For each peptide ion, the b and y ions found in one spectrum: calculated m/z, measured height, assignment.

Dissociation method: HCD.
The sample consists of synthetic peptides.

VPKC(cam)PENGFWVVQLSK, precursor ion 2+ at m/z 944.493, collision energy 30
(147.113;0.232) y1, (197.128;0.259) b2, (234.145;0.382) y2
(325.223;0.444) b3, (347.229;0.278) y3, (475.287;0.353) y4
(485.254;0.787) b4, (574.356;0.360) y5, (657.819;0.094) b11++
(673.424;0.191) y6, (707.353;0.079) b12++, (711.349;0.066) b6
(782.385;0.311) y13++, (846.432;0.366) y14++, (859.504;0.099) y7
(894.959;0.755) y15++, (1029.482;0.081) b9, (1063.594;0.074) y9
(1403.732;1.000) y12, (1413.698;0.246) b12, (1563.762;0.287) y13

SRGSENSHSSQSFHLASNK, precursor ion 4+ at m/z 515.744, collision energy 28
(147.113;0.500) y1, (261.156;0.080) y2, (335.188;0.376) y6++
(348.188;0.196) y3, (419.225;0.413) y4, (428.189;0.233) b8++
(448.221;0.350) y12+++, (510.222;1.000) b14+++, (517.237;0.304) b5
(532.309;0.584) y5, (547.917;0.309) b15+++, (559.783;0.295) y10++
(571.596;0.435) b16+++, (579.250;0.239) b11++, (606.279;0.230) y17+++
(622.766;0.229) b12++, (631.279;0.166) b6, (638.621;0.169) b18+++
(658.312;0.195) y18+++, (671.829;0.299) y12++, (696.300;0.334) b13++
(718.311;0.342) b7

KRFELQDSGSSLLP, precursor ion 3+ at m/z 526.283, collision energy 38
(116.071;1.000) y1, (229.155;0.060) y2, (285.203;0.011) b2
(337.703;0.007) b5++, (401.732;0.016) b6++, (432.272;0.006) b3
(459.246;0.060) b7++, (502.762;0.029) b8++, (531.272;0.032) b9++
(561.314;0.048) b4, (574.788;0.039) b10++, (618.304;0.031) b11++
(674.398;0.050) b5, (802.457;0.048) b6, (917.484;0.072) b7
(1004.516;0.018) b8, (1061.537;0.023) b9, (1148.569;0.012) b10
(1235.601;0.027) b11, (1348.686;0.013) b12

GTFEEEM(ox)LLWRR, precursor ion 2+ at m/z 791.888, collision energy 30
(159.076;0.043) b2, (175.119;1.000) y1, (306.145;0.045) b3
(331.220;0.070) y2, (435.187;0.134) b4, (445.755;0.366) y6++
(510.276;0.335) y7++, (517.299;0.073) y3, (564.230;0.154) b5
(574.798;0.294) y8++, (630.383;0.125) y4, (693.273;0.069) b6
(704.832;0.056) b11++, (712.853;0.075) y10++, (743.468;0.055) y5
(890.503;0.050) y6, (953.392;0.048) b8, (1408.657;0.236) b11

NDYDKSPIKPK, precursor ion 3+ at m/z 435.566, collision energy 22
(147.113;0.010) y1, (186.634;0.003) y3++, (230.077;0.299) b2
(244.166;0.109) y2, (291.702;0.245) y5++, (318.635;0.010) b5++
(335.218;0.166) y6++, (362.151;0.036) b6++, (372.261;0.072) y3
(393.140;0.056) b3, (399.266;0.129) y7++, (410.677;0.029) b7++
(456.779;0.164) y8++, (485.345;0.066) y4, (508.167;0.049) b4
(538.311;1.000) y9++, (579.793;0.009) b10++, (582.397;0.227) y5
(595.824;0.699) y10++, (636.262;0.022) b5, (669.429;0.071) y6
(723.294;0.056) b6, (797.524;0.009) y7, (912.551;0.005) y8
(933.431;0.007) b8

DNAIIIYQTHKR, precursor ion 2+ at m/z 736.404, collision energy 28
(175.119;0.079) y1, (230.077;0.324) b2, (301.114;1.000) b3
(303.214;0.053) y2, (414.198;0.555) b4, (416.725;0.031) y6++
(440.273;0.053) y3, (473.267;0.060) y7++, (527.282;0.245) b5
(529.809;0.206) y8++, (541.320;0.104) y4, (586.351;0.176) y9++
(621.870;0.123) y10++, (640.366;0.053) b6, (669.379;0.173) y5
(678.891;0.096) y11++, (803.430;0.011) b7, (832.442;0.521) y6
(945.526;0.678) y7, (1032.536;0.007) b9, (1058.611;0.785) y8
(1169.595;0.008) b10, (1171.695;0.121) y9, (1242.732;0.026) y10
(1297.690;0.030) b11

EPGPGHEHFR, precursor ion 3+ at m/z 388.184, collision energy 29
(175.119;0.198) y1, (230.127;0.034) y3++, (322.187;0.237) y2
(363.178;0.462) y5++, (391.688;0.559) y6++, (440.215;0.504) y7++
(459.246;0.369) y3, (468.725;1.000) y8++, (588.289;0.531) y4
(725.348;0.128) y5, (782.369;0.276) y6

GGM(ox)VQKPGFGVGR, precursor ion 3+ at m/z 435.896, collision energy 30
(115.050;0.025) b2, (175.119;0.055) y1, (194.619;0.005) y4++
(232.140;0.062) y2, (262.086;0.238) b3, (268.153;0.018) y5++
(331.209;0.036) y3, (345.190;0.165) y7++, (361.154;0.010) b4
(388.230;0.261) y4, (409.238;0.223) y8++, (473.267;0.062) y9++
(522.801;0.137) y10++, (535.299;0.089) y5, (592.320;0.162) y6
(596.319;0.022) y11++, (689.373;1.000) y7, (817.468;0.097) y8
(945.526;0.009) y9

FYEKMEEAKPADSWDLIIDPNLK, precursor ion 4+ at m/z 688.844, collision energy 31
(147.113;0.107) y1, (260.197;0.052) y2, (311.139;0.137) b2
(350.205;0.042) y6++, (374.240;0.032) y3, (406.747;0.024) y7++
(440.182;0.030) b3, (471.293;1.000) y4, (586.320;0.303) y5
(609.935;0.061) b15+++, (657.359;0.026) y11++, (662.816;0.038) b11++
(685.353;0.078) y18+++, (699.404;0.980) y6, (720.329;0.098) b12++
(763.845;0.088) b13++, (812.488;0.371) y7, (828.360;0.073) b6
(831.726;0.033) b21+++, (869.421;0.038) b22+++, (914.398;0.679) b15++
(925.572;0.067) y8, (957.402;0.118) b7, (970.940;0.164) b16++
(1028.439;0.096) b8, (1040.599;0.050) y9, (1156.534;0.063) b9

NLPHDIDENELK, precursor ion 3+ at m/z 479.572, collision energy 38
(147.113;1.000) y1, (228.134;0.073) b2, (260.197;0.262) y2
(389.239;0.051) y3, (503.282;0.108) y4, (556.765;0.113) y9++
(605.291;0.057) y10++, (632.325;0.105) y5, (747.352;0.131) y6
(860.436;0.051) y7, (975.463;0.111) y8